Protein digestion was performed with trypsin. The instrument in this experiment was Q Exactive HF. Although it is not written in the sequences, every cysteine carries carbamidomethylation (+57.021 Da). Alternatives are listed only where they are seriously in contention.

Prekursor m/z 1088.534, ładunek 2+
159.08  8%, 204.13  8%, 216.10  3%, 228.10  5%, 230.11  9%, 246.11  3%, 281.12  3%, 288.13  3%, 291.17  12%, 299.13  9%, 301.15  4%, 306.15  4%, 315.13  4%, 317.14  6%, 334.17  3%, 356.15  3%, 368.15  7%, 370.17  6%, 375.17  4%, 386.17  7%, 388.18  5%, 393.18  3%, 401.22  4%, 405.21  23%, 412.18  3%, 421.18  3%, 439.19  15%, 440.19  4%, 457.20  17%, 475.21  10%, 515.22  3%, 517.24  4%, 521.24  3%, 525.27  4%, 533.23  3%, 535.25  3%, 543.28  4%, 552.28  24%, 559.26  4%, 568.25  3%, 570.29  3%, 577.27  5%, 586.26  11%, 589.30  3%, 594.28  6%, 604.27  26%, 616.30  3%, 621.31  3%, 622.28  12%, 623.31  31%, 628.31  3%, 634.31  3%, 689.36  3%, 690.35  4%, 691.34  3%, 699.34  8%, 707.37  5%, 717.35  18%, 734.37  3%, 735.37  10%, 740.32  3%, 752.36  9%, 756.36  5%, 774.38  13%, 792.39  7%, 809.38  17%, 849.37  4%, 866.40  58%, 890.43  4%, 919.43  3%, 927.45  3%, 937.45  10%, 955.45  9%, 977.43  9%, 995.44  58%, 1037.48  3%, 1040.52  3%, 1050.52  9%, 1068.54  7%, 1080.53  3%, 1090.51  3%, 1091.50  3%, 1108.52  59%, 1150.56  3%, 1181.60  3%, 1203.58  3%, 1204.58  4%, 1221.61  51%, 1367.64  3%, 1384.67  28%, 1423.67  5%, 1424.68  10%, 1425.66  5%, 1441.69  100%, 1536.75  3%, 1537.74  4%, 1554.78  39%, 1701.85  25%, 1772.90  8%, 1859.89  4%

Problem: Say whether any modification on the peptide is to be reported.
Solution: No reportable modification.

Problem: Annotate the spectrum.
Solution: 204.13 y2+ +GK | 291.17 y3+ +S | 405.21 y4+ +N | 552.28 y5+ +F | 623.31 y6+ +A | 752.36 y7+ +E | 809.38 y8+ +G | 866.40 y9+ +G | 995.44 y10+ +E | 1108.52 y11+ +I | 1221.61 y12+ +L | 1384.67 y13+ +Y | 1441.69 y14+ +G | 1554.78 y15+ +L | 1701.85 y16+ +F | 1772.90 y17+ +A | 159.08 b2+ +TG | 230.11 b3+ +A | 317.14 b4+ +S | 475.21 b6+ +SA | 622.28 b7+ +F | 735.37 b8+ +L | 792.39 b9+ +G | 955.45 b10+ +Y | 1068.54 b11+ +L | 388.18 y4-NH3+ | 535.25 y5-NH3+ | 849.37 y9-NH3+ | 977.43 y10-H2O+ | 1090.51 y11-H2O+ | 1091.50 y11-NH3+ | 1204.58 y12-NH3+ | 1367.64 y13-NH3+ | 1537.74 y15-NH3+ | 299.13 b4-H2O+ | 386.17 b5-H2O+ | 457.20 b6-H2O+ | 604.27 b7-H2O+ | 717.35 b8-H2O+ | 774.38 b9-H2O+ | 937.45 b10-H2O+ | 1050.52 b11-H2O+ | 594.28 a7+ | 707.37 a8+ | 927.45 a10+ | 216.10 GAS internal | 228.10 ASS-H2O internal | 246.11 ASS internal | 288.13 SAF-H2O internal | 306.15 SAF internal | 315.13 GGEA internal | 334.17 LGY internal | 393.18 SSAF internal

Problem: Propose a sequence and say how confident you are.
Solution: TGASSAFLGYLIEGGEAFNSGK
Estimated probability: 99%
Close rivals: none close

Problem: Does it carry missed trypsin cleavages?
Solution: No site was missed.